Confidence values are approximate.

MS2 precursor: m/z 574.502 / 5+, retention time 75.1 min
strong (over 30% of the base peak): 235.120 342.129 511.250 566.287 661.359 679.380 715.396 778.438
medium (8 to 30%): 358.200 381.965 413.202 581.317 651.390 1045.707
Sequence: IDLHSIVPIGQDPHEYEPLPEDVKK
Probability correct: 60%
Precursor neutral mass: 2867.474 Da
Identified fragments: 342.13: int PED; 358.20: y6++; 511.25: int PIGQD; 566.29: b5; 661.36: b6-H2O; 679.38: b6; 715.40: y6; 778.44: b7

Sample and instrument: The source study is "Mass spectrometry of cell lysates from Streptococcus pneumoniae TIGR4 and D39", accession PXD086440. The study covers Streptococcus pneumoniae TIGR4 and Streptococcus pneumoniae D39. Filtered lysates separated on Superdex 75 SEC; fractions 4-5 concentrated (10 kDa cutoff), run on 12% SDS-PAGE, Coomassie-stained bands excised and trypsin-digested; LC-MS/MS on Q Exactive HF. Sample details: strain: TIGR4; genotype: wild type; material: cell lysate; extract: size-exclusion fractions 4-5, >10 kDa, SDS-PAGE band. The digesting enzyme was trypsin. The instrument used was Q Exactive HF.